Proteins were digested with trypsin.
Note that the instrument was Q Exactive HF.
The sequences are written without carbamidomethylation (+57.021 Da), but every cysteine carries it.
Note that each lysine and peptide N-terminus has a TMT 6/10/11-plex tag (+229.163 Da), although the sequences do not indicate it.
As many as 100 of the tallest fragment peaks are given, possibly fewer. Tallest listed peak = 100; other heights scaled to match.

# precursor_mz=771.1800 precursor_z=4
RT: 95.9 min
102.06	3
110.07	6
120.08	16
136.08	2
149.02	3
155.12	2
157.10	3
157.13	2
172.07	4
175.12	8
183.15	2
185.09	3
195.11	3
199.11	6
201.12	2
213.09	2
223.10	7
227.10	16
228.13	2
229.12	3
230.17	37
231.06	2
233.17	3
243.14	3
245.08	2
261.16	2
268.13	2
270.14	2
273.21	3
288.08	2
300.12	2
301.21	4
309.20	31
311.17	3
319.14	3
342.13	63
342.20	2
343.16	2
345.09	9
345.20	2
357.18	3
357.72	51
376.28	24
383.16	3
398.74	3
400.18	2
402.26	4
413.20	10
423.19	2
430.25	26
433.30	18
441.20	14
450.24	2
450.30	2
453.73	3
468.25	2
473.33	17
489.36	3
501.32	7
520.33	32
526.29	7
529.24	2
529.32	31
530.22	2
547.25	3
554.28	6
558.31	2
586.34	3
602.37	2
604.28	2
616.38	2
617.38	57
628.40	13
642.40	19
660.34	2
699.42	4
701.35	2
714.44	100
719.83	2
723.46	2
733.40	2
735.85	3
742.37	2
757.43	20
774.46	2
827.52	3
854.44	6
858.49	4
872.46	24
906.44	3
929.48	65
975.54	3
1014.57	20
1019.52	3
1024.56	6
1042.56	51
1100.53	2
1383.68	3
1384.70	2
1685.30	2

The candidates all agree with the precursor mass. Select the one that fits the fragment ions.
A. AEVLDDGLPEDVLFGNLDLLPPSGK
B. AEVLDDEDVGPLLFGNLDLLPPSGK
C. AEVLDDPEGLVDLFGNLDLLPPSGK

Which one? A, AEVLDDGLPEDVLFGNLDLLPPSGK. Matched b and y ion counts: 17 for A, 14 for B and 14 for C.

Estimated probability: 99%
Annotation: 376.28: y1+ +K, 433.30: y2+ +G, 520.33: y3+ +S, 617.38: y4+ +P, 309.20: y4++, 714.44: y5+ +P, 357.72: y5++, 827.52: y6+ +L, 301.21: b1+ +A, 430.25: b2+ +E, 529.32: b3+ +V, 642.40: b4+ +L, 757.43: b5+ +D, 872.46: b6+ +D, 929.48: b7+ +G, 1042.56: b8+ +L, 1383.68: b11+ +PED, 854.44: b6-H2O+, 1024.56: b8-H2O+, 273.21: a1+, 402.26: a2+, 501.32: a3+, 1014.57: a8+, 157.10: int(PS-CO), 172.07: int(GN), 185.09: int(PS), 195.11: int(PP), 199.11: int(PE-CO), 201.12: int(EV-CO), 227.10: int(PE), 228.13: int(NL), 229.12: int(EV), 231.06: int(DD), 233.17: int(LF-CO), 245.08: int(ED), 261.16: int(LF), 288.08: int(DDG), 319.14: int(FGN), 342.13: int(PED), 342.20: int(EVL), 343.16: int(NLD), 400.18: int(GNLD), 441.20: int(PEDV), 554.28: int(PEDVL), 701.35: int(PEDVLF), 102.06: immonium E, 120.08: immonium F, 230.17: intact tag